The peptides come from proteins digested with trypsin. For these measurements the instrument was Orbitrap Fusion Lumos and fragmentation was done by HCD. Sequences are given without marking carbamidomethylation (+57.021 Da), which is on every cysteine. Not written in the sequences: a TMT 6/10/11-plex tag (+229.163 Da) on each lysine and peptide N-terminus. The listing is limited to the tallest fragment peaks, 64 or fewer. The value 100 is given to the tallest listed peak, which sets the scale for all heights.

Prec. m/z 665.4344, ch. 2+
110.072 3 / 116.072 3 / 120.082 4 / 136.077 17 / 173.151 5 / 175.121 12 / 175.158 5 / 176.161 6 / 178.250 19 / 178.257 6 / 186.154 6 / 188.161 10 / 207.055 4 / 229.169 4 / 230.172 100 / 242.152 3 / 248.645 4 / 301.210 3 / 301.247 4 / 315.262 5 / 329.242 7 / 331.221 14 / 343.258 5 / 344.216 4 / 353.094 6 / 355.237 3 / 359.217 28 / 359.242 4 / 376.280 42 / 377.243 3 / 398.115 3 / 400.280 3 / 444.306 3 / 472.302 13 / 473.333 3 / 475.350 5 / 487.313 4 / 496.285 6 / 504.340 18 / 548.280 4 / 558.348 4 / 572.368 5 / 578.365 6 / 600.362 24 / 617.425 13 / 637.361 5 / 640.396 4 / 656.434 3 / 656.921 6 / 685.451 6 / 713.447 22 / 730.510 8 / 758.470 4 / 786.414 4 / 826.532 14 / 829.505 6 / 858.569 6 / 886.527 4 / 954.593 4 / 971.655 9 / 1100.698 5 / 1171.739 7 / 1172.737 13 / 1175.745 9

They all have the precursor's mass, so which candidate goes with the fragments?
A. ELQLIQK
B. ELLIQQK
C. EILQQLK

Candidate A, ELQLIQK.

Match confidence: 0.99
Fragment ions: whole tag 230.172, int(LQ) 242.152, a1 331.221, int(LQL) 355.237, b1 359.217, y1 376.280, a2 444.306, b2 472.302, y2-NH3 487.313, y2 504.340, a3 572.368, b3 600.362, y3 617.425, prec-H2O 2+ 656.434, prec-NH3 2+ 656.921, a4 685.451, b4 713.447, y4 730.510, b5 826.532, y5 858.569, b6 954.593, y6 971.655